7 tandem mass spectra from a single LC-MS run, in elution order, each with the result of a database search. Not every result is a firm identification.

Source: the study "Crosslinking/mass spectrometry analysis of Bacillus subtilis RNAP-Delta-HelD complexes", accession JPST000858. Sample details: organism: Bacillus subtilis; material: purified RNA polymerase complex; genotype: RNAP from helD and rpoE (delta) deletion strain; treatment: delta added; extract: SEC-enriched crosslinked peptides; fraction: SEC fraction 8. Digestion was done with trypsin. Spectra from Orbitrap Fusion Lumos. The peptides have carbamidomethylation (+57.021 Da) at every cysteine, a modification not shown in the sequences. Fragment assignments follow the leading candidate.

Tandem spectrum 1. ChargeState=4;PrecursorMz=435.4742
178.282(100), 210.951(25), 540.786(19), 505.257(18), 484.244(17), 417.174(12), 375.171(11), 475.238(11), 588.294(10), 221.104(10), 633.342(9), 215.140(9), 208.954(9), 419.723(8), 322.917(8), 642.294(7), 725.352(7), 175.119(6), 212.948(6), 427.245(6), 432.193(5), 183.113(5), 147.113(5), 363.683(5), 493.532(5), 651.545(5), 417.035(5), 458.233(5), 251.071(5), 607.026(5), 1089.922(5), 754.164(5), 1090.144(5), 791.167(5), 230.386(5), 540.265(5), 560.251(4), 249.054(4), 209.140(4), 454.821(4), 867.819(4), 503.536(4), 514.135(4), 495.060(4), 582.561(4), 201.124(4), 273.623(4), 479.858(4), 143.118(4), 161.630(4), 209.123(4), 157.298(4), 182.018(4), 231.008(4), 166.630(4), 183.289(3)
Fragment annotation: no assignments
Ranked matches: no reliable match

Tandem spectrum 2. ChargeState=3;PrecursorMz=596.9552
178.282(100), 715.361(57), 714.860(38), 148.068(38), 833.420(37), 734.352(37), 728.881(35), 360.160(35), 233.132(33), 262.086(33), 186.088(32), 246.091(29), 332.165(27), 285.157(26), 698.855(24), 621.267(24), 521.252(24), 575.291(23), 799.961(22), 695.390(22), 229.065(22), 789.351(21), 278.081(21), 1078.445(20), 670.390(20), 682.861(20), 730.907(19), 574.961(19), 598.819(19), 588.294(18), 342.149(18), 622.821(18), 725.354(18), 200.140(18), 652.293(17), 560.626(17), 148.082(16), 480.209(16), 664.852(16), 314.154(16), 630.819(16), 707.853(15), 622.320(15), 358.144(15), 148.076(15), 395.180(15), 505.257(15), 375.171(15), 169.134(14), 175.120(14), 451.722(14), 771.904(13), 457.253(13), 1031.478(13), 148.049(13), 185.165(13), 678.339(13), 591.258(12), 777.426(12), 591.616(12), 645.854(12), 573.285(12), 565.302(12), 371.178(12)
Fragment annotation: no assignments
Ranked matches: unidentified

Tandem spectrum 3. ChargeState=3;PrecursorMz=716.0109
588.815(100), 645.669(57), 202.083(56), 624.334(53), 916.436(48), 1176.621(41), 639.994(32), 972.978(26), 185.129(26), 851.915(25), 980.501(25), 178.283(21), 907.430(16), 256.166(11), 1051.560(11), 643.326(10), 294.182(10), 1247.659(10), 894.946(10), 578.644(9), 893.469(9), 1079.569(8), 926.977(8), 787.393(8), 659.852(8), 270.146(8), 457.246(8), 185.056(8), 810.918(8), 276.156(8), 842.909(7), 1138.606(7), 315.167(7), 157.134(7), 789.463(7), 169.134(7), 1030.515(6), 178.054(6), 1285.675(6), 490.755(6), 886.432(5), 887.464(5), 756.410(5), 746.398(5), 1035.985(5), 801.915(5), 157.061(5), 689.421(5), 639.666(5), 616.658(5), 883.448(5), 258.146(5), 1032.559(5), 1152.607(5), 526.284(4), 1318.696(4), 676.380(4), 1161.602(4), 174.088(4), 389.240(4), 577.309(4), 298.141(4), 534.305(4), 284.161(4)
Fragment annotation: no assignments
Ranked matches: unknown

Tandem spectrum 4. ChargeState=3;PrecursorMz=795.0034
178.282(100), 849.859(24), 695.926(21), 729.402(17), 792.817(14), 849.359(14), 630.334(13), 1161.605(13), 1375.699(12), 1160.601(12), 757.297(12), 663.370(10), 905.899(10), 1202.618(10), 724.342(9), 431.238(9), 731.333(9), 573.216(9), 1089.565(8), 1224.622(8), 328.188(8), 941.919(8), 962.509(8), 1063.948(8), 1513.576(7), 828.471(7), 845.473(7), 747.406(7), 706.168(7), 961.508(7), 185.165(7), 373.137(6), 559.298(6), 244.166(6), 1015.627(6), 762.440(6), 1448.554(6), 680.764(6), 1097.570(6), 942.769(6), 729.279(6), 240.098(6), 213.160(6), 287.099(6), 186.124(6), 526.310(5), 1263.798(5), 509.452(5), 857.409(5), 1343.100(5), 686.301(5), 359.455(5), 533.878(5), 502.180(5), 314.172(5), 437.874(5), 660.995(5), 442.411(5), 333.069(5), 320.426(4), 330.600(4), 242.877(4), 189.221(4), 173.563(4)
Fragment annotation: no assignments
Ranked matches: unassigned

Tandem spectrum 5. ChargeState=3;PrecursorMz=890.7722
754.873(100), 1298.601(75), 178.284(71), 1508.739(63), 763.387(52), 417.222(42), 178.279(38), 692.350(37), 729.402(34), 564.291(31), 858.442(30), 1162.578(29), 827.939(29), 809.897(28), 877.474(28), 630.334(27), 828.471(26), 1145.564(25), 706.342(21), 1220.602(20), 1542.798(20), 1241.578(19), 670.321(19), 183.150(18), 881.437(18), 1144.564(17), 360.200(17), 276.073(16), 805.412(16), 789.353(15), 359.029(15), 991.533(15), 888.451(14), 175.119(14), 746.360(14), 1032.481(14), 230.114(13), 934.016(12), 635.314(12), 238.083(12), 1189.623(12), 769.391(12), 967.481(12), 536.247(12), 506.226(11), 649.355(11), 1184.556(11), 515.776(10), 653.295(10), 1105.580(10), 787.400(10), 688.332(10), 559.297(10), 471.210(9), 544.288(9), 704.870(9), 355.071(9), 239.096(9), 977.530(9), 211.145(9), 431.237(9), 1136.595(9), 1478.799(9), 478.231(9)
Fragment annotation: no assignments
Ranked matches: unknown

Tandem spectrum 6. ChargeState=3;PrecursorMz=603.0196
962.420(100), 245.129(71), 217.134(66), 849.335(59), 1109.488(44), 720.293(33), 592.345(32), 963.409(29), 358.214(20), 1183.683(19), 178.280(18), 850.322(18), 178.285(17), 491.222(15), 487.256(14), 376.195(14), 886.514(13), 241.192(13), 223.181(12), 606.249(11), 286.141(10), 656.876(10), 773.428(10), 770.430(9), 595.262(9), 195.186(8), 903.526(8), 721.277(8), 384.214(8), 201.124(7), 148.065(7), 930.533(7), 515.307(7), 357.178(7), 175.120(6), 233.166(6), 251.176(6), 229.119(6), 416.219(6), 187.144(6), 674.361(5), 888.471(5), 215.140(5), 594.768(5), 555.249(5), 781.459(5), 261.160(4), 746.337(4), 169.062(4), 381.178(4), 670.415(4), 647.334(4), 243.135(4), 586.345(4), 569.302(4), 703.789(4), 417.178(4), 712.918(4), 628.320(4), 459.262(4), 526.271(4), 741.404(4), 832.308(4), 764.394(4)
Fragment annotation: no assignments
Ranked matches: not identified

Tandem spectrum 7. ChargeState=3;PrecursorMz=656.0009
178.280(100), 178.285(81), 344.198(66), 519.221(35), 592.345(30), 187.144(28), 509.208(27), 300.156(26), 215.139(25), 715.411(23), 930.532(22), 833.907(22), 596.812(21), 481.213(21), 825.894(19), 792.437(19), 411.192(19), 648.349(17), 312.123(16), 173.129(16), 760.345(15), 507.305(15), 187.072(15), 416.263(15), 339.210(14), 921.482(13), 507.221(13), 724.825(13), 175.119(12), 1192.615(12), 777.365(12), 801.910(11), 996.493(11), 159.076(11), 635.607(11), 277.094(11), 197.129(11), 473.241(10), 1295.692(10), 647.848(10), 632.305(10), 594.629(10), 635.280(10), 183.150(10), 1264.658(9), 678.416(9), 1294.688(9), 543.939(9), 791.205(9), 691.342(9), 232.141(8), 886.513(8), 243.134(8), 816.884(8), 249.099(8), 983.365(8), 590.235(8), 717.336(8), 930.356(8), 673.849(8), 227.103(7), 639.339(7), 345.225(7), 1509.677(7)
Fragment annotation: no assignments
Ranked matches: none found